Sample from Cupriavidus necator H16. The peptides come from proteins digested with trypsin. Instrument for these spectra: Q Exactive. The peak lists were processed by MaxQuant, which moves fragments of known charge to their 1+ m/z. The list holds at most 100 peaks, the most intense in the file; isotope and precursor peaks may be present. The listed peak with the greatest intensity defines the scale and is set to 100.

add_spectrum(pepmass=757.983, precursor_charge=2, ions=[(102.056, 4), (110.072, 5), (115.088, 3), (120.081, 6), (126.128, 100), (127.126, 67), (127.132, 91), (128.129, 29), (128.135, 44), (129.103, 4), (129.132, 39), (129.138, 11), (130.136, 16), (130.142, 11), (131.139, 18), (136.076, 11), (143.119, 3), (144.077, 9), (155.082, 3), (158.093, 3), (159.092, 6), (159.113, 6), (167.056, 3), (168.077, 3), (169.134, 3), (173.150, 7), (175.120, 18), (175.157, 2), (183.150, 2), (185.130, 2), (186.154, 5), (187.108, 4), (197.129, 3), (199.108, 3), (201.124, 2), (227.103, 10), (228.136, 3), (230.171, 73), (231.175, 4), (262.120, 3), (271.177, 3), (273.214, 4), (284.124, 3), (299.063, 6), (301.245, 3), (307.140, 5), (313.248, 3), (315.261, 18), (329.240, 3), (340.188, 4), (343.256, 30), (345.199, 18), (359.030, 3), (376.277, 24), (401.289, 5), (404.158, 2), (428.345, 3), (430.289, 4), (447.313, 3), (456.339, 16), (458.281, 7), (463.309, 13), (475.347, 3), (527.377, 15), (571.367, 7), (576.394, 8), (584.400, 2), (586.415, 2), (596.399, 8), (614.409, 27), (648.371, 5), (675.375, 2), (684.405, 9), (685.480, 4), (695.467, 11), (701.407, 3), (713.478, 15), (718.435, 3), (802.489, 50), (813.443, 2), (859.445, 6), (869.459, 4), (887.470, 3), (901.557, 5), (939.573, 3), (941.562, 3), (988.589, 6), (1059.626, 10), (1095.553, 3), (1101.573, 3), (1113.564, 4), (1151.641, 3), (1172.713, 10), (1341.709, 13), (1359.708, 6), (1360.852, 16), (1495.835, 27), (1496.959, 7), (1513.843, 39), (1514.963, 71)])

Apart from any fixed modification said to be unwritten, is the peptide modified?
Yes, list a TMT 6/10/11-plex tag on the N-terminus and a TMT 6/10/11-plex tag on K10.

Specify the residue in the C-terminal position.
Residue: lysine (K).

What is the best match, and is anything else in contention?
(+229.16)-IIASVPEISK(+229.16) [0.99]

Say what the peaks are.
- reporter ion, 126.128
- reporter ion, 127.132
- tag ion, 230.171
- p, 1514.963
- reporter ion, 127.126
- y5, 802.489
- reporter ion, 128.135
- reporter ion, 129.132
- b1, 343.256
- reporter ion, 128.129
- b4, 614.409
- y1, 376.277
- reporter ion, 131.139
- a1, 315.261
- b2, 456.339
- reporter ion, 130.136
- b5, 713.478
- b3, 527.377
- y2, 463.309
- reporter ion, 129.138
- reporter ion, 130.142
- b5-H2O, 695.467
- y9, 1172.713
- y8, 1059.626
- b4-H2O, 596.399
- y3, 576.394
- y7, 988.589
- y6, 901.557
- int(PEI), 340.188
- imm(E), 102.056
- tag ion M+1, 231.175
- a5, 685.480
- b7, 939.573
- a2, 428.345
- a4, 586.415